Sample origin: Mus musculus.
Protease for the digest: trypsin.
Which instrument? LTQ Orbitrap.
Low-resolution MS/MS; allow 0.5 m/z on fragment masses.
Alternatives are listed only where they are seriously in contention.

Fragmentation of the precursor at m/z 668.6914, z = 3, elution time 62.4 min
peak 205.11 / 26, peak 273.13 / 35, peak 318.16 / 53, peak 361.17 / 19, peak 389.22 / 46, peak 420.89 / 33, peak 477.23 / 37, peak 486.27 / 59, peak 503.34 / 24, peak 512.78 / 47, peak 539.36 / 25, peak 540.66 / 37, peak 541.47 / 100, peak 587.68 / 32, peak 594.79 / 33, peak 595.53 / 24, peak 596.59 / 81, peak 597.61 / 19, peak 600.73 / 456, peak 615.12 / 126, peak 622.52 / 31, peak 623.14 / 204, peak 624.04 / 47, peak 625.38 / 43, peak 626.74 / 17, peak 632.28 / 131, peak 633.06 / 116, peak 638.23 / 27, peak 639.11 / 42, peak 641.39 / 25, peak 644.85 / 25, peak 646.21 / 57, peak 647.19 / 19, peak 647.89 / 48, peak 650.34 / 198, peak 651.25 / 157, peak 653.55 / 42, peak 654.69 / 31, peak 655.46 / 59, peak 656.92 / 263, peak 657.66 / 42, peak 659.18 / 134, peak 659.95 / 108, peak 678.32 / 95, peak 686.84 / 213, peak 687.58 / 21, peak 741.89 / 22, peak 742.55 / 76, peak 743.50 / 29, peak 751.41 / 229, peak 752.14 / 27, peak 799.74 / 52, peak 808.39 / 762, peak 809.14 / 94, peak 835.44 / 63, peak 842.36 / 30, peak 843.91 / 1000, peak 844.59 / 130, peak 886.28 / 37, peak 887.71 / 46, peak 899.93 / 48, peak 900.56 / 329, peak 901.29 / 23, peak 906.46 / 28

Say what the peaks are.
678.32 = y6 | 512.78 = y9^2+ | 541.47 = y10^2+ | 623.14 = y11^2+ | 686.84 = y12^2+ | 751.41 = y13^2+ | 808.39 = y14^2+ | 843.91 = y15^2+ | 900.56 = y16^2+ | 600.73 = y16^3+ | 205.11 = b2 | 318.16 = b3 | 389.22 = b4 | 503.34 = b5 | 632.28 = b6 | 486.27 = b5-NH3

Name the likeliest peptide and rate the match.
{"GFLANEQYGALR[Label:13C(6)]PDLAEK[Label:13C(6)]": "confident"}

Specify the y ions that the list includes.
y6, y9, y10, y11, y12, y13, y14, y15 and y16.